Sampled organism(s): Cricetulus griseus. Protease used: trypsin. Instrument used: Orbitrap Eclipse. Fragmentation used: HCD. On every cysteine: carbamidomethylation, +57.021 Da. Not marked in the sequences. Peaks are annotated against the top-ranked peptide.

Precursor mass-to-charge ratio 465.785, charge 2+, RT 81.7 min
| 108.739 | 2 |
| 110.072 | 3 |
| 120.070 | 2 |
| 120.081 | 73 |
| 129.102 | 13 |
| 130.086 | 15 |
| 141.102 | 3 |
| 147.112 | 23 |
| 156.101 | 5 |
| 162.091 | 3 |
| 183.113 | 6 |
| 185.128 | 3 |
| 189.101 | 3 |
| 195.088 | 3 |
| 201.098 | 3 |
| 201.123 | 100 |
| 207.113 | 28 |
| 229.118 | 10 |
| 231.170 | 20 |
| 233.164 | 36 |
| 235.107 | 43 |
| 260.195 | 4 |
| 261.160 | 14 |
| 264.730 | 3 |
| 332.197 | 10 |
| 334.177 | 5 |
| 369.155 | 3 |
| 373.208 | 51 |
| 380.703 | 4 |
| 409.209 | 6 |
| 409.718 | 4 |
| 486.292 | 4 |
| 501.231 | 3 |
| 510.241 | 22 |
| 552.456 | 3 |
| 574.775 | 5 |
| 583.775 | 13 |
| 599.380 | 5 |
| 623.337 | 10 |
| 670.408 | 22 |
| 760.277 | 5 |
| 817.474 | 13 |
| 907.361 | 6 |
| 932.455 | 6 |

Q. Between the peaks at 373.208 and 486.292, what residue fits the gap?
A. A difference of 113.084 is observed; it matches leucine or isoleucine (L/I), residue mass 113.084.

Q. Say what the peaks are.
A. 147.11: y1 | 373.21: y3 | 486.29: y4 | 599.38: y5 | 670.41: y6 | 817.47: y7 | 261.16: b2 | 332.20: b3 | 129.10: y1-H2O | 130.09: y1-NH3 | 233.16: a2 | 185.13: int(AL) | 120.08: immonium F

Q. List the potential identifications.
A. IFALIPEK [99%]